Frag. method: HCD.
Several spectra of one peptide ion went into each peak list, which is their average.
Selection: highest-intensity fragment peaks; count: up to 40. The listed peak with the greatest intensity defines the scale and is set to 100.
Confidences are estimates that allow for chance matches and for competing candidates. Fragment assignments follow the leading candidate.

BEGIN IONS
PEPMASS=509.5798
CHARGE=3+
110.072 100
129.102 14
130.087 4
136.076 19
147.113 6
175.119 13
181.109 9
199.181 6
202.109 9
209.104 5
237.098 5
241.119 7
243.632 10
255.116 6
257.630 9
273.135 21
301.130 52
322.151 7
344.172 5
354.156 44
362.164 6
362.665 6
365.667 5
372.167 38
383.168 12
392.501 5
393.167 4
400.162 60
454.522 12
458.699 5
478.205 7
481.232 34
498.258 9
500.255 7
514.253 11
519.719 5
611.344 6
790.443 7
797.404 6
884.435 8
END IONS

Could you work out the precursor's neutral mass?
1525.718 Da, calculated as (m/z − 1.00728) × 3.

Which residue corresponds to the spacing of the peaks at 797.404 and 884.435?
Taking the difference yields 87.031, in agreement with serine (S), residue mass 87.032.

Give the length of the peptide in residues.
12 residues.

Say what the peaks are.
{"175.119": "y1", "498.258": "y3", "611.344": "y4", "797.404": "y6", "884.435": "y7", "514.253": "b4", "257.630": "b4²⁺", "322.151": "b5²⁺", "365.667": "b6²⁺", "458.699": "b8²⁺", "481.232": "y3-NH3", "241.119": "y3-NH3²⁺", "110.072": "Imm-H", "136.076": "Imm-Y"}

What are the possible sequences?
RYGHESGEIWHR (very strong, 99%)

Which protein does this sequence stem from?
Fatty acid metabolism regulator protein (fadR, P0A8V6), residues 214 to 225.